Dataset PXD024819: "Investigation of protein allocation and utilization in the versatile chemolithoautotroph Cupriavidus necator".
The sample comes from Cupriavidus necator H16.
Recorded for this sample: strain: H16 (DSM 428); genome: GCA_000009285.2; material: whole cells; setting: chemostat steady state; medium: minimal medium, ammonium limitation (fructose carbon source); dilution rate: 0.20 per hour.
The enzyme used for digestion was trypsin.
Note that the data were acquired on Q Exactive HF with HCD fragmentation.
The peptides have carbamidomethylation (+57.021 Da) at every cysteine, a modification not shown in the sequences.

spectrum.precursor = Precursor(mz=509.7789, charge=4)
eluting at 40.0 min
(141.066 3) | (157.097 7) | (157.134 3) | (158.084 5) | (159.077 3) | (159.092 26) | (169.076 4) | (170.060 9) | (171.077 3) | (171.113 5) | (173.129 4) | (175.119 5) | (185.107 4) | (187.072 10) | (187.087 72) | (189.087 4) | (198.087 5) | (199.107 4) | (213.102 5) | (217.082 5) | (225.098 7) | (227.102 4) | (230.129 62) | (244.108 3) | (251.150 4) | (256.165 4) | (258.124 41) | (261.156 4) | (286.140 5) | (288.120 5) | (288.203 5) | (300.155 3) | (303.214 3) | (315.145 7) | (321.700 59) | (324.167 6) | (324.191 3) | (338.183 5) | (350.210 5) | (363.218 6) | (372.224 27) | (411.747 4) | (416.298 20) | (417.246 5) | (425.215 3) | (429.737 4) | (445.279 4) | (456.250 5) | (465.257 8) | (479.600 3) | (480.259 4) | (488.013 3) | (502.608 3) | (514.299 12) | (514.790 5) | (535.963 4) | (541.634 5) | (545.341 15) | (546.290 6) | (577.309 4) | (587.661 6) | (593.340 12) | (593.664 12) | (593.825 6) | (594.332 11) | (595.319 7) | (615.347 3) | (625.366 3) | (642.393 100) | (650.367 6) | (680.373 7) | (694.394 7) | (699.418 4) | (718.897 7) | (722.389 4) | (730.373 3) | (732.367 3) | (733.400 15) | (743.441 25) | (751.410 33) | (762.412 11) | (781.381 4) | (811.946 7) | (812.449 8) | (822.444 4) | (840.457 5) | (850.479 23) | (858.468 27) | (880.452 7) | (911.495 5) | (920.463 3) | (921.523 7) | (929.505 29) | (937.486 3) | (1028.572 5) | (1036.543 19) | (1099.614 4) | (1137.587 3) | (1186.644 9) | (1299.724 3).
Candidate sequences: {"AWGVVSHLSAVADTPELRK": 0.99}
PTMs: none | Mass error: +0.7 ppm | Cleavages seen: 16 of 18 | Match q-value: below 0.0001 | Protein: oligopeptidase A (dcp, Q0KBW6) | Residues: 72-90
Annotation:
mz,ion
303.214,y2
416.298,y3
545.341,y4
642.393,y5
321.700,y5^2
743.441,y6
372.224,y6^2
858.468,y7
429.737,y7^2
929.505,y8
465.257,y8^2
1028.572,y9
514.790,y9^2
1099.614,y10
1186.644,y11
593.825,y11^2
1299.724,y12
650.367,y12^2
718.897,y13^2
479.600,y13^3
762.412,y14^2
811.946,y15^2
541.634,y15^3
593.664,y17^3
258.124,b2
315.145,b3
937.486,b9
625.366,y5-NH3
363.218,y6-H2O^2
840.457,y7-H2O
911.495,y8-H2O
456.250,y8-H2O^2
230.129,a2
141.066,internal SA-H2O
157.097,internal GV
159.077,internal SA
171.113,internal AV
187.072,internal AD
189.087,internal DT-CO
199.107,internal TP
217.082,internal DT
225.098,internal SH
227.102,internal PE
244.108,internal WG
251.150,internal HL
256.165,internal GVV
286.140,internal VAD
288.120,internal ADT
324.167,internal VSH
338.183,internal SHL
425.215,internal SHLS
159.092,Imm-W
812.449,y15^2 M+1